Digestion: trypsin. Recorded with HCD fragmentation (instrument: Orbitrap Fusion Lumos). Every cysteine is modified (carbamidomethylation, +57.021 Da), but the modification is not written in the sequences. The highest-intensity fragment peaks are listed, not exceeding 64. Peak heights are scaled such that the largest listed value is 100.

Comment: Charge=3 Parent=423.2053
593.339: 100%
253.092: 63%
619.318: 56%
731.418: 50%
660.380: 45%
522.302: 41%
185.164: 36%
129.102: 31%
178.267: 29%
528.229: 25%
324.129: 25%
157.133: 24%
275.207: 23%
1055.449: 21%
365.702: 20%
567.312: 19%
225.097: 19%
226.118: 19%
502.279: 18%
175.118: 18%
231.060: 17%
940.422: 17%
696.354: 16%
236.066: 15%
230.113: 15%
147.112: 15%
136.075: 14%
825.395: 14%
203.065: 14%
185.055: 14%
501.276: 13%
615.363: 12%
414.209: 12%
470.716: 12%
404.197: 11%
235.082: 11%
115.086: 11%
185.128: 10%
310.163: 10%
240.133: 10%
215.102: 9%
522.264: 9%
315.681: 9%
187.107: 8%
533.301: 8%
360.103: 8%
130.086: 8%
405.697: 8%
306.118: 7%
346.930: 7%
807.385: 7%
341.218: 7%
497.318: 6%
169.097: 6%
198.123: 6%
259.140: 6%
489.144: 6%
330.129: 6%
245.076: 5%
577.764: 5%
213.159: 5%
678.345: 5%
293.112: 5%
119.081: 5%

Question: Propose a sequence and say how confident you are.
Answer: {"IVDDEEYEKK": 0.99}

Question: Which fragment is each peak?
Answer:
| m/z | ion |
|---|---|
| 185.164 | a2 |
| 129.102 | y1-H2O |
| 528.229 | y8²⁺ |
| 275.207 | y2 |
| 1055.449 | y8 |
| 567.312 | y4 |
| 940.422 | y7 |
| 696.354 | y5 |
| 147.112 | y1 |
| 136.075 | immonium Y |
| 825.395 | y6 |
| 470.716 | y7²⁺ |
| 404.197 | y6-H2O²⁺ |
| 360.103 | DDE internal |
| 130.086 | y1-NH3 |
| 807.385 | y6-H2O |
| 489.144 | DDEE internal |
| 330.129 | VDD internal |
| 577.764 | y9²⁺ |
| 213.159 | b2 |
| 678.345 | y5-H2O |
Apparently also in the isolation window: LAYRPPK, charge 2, m/z 422.75; its peaks: b2 185.128, y3 341.218, y4 497.318, y5 660.380, y6 731.418